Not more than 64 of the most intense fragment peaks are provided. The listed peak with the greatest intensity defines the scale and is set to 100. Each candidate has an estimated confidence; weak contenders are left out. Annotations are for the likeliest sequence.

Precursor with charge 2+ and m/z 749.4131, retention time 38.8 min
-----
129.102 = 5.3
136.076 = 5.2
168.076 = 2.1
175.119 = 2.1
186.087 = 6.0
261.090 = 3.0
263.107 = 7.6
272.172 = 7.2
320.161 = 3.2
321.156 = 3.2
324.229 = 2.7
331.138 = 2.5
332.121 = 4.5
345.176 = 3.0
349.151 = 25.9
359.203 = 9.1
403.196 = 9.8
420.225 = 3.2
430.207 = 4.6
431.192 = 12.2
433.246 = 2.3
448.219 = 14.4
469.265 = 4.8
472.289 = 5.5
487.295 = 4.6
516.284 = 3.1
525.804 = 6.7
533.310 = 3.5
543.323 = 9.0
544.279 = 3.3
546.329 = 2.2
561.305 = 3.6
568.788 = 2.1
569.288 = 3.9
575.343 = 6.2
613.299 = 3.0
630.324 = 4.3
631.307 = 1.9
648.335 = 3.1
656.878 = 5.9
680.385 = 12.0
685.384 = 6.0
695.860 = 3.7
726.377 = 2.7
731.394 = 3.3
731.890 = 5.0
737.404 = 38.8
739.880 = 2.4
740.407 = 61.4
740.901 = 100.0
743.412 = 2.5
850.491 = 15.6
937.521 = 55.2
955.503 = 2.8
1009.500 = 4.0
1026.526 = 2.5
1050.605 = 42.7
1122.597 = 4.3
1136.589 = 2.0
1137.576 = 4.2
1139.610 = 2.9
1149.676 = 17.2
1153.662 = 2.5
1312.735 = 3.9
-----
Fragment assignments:
mz,ion
175.12,y1 +R
272.17,y2 +P
359.20,y3 +S
472.29,y4 +L
543.32,y5 +A
680.39,y6 +H
737.40,y7 +G
850.49,y8 +L
937.52,y9 +S
469.27,y9++
1050.61,y10 +I
525.80,y10++
1149.68,y11 +V
575.34,y11++
1312.74,y12 +Y
656.88,y12++
685.38,y13++ +G
186.09,b2 +QG
349.15,b3 +Y
448.22,b4 +V
561.31,b5 +I
648.34,b6 +S
955.50,b9 +LGH
1139.61,b11 +AL
168.08,b2-H2O
331.14,b3-H2O
332.12,b3-NH3
430.21,b4-H2O
431.19,b4-NH3
544.28,b5-NH3
630.32,b6-H2O
631.31,b6-NH3
743.41,b7-H2O
1009.50,b10-NH3
1122.60,b11-NH3
321.16,a3
420.23,a4
533.31,a5
740.41,prec-H2O++
740.90,prec-NH3++
320.16,internal GYV
433.25,internal GYVI
136.08,Imm-Y
Top candidate: QGYVISLGHALSPR, 0.99
PTMs: none | Monoisotopic mass: 1496.8100 Da | Bond coverage: 13 of 13 | Residues the ladder does not order: none

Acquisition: Experimental condition: run type: standard. The experiment used HCD for fragmentation. These are synthetic peptides, not a digest.